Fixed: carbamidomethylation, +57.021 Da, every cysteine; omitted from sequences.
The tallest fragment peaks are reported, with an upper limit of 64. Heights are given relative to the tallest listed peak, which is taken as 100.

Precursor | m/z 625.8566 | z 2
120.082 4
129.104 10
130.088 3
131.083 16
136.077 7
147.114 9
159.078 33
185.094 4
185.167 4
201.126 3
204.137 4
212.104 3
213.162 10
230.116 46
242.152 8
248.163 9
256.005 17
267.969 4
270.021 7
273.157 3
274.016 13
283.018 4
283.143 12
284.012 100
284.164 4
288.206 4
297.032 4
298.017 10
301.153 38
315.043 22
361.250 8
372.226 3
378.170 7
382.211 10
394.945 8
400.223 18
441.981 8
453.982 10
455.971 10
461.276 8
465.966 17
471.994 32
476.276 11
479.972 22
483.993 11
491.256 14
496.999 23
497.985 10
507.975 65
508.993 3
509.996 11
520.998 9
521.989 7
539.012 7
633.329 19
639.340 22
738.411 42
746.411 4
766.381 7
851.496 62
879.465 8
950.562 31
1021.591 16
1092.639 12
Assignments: 147.114 is y1 +K, 248.163 is y2 +T, 361.250 is y3 +I, 476.276 is y4 +D, 639.340 is y5 +Y, 738.411 is y6 +V, 851.496 is y7 +I, 950.562 is y8 +V, 1092.639 is y10 +AA, 159.078 is b2 +SA, 230.116 is b3 +A, 301.153 is b4 +A, 400.223 is b5 +V, 129.104 is y1-H2O, 130.088 is y1-NH3, 212.104 is b3-H2O, 283.143 is b4-H2O, 382.211 is b5-H2O, 131.083 is a2, 273.157 is a4, 372.226 is a5, 185.167 is VI-CO internal, 213.162 is VI internal, 242.152 is AAV internal, 378.170 is VYD internal, 491.256 is IVYD internal, 136.077 is imm(Y)
Assignment: SAAAVIVYDITK
Reliability: 99%
Close rivals: none in contention
Modifications: none
Formula: C57H95N13O18
Explained intensity: 46%
Bond coverage: 10 of 11
Protein: Ras-related protein Rab-31 (RAB31, Q13636)
Protein positions: 79-90
Protein's organism: Homo sapiens
Precursor neutral mass: 1249.699 Da

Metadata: The sample under study is from Homo sapiens. For these spectra the fragmentation method was HCD.